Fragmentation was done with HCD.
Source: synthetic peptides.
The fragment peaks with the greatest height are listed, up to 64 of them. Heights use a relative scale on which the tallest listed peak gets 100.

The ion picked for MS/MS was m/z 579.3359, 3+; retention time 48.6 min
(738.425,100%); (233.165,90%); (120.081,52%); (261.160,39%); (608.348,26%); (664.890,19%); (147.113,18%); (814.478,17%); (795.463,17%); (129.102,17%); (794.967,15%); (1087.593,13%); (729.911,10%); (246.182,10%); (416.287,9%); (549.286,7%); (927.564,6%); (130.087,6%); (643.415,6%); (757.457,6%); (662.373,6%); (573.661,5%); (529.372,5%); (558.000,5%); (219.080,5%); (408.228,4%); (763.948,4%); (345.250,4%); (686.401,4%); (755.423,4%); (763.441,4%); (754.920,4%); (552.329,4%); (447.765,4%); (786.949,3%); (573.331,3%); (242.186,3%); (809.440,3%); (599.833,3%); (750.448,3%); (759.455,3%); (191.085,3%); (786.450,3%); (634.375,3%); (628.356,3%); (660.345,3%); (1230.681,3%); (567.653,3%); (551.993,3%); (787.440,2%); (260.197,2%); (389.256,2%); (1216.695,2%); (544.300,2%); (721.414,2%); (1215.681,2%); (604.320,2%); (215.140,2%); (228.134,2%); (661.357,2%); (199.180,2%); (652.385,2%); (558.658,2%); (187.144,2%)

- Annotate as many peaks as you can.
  {"147.113": "y1", "246.182": "y2", "345.250": "y3", "416.287": "y4", "529.372": "y5", "643.415": "y6", "757.457": "y7", "814.478": "y8", "927.564": "y9", "1087.593": "y10", "544.300": "y10^2", "1215.681": "y11", "608.348": "y11^2", "664.890": "y12^2", "738.425": "y13^2", "794.967": "y14^2", "261.160": "b2", "408.228": "b3", "809.440": "b6", "604.320": "b10^2", "129.102": "y1-H2O", "130.087": "y1-NH3", "599.833": "y11-NH3^2", "729.911": "y13-NH3^2", "786.450": "b14-H2O^2", "233.165": "a2", "573.331": "p-H2O^3", "573.661": "p-NH3^3", "228.134": "int. NL", "242.186": "int. LK", "389.256": "int. FLK", "549.286": "int. FLKC[+57.0215]", "120.081": "immonium F", "786.949": "b14-H2O^2 13C", "795.463": "y14^2 13C"}

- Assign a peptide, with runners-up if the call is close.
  {"FLFLKC[+57.0215]IGNNLAVVK": "confident"}